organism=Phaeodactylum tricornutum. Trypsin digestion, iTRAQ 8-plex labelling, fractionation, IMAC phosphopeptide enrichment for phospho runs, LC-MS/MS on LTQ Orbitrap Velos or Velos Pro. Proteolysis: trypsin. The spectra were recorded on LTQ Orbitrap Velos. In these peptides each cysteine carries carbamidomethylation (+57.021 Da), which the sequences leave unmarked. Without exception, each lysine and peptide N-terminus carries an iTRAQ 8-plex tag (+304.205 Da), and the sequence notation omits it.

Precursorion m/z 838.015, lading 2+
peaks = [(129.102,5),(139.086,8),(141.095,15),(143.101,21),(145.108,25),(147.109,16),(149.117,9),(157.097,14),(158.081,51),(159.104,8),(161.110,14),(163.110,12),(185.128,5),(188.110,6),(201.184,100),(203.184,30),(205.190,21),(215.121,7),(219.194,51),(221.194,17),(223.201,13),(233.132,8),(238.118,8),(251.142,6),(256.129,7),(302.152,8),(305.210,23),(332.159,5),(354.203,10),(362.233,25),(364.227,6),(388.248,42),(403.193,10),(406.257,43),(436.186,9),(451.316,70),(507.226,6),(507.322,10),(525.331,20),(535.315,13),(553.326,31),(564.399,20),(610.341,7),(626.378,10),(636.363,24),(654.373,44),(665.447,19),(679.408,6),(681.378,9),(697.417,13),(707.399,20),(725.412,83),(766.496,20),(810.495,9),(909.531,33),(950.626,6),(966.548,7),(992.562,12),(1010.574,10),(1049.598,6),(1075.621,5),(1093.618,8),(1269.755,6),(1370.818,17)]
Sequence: TFTALATTIK - firm
Bonds covered: 8 of 9
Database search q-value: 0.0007
Ions assigned: 185.128: AL internal | 305.210: intact tag | 406.257: b1 | 451.316: y1 | 525.331: a2 | 535.315: b2-H2O | 553.326: b2 | 564.399: y2 | 626.378: a3 | 636.363: b3-H2O | 654.373: b3 | 665.447: y3 | 697.417: a4 | 707.399: b4-H2O | 725.412: b4 | 766.496: y4 | 909.531: b6 | 950.626: y6 | 992.562: b7-H2O | 1010.574: b7 | 1093.618: b8-H2O | 1269.755: y9